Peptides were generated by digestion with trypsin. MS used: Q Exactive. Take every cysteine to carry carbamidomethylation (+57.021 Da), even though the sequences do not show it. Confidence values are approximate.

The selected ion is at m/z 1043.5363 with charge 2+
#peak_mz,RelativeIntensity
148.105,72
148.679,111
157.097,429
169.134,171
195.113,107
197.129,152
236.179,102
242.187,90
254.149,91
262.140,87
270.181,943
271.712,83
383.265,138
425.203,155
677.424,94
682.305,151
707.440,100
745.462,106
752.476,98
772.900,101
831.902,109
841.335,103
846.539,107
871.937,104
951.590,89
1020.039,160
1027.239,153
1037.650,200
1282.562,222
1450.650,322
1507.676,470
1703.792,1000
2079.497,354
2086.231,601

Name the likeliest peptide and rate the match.
1. [Carbamyl]-LILPVGPAGGNQMLEQYDK (fairly high)

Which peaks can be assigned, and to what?
262.14 -> y2 +DK | 425.20 -> y3 +Y | 682.31 -> y5 +EQ | 1282.56 -> y11 | 1450.65 -> y13 +PA | 1507.68 -> y14 +G | 1703.79 -> y16 +PV | 157.10 -> b1 +[Carbamyl]-L | 270.18 -> b2 +I | 383.27 -> b3 +L | 242.19 -> a2 | 169.13 -> int. PV-CO | 197.13 -> int. PV | 254.15 -> int. PVG

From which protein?
Protein-L-isoaspartate(D-aspartate) O-methyltransferase (Pcmt1, P22062), residues 179 to 197.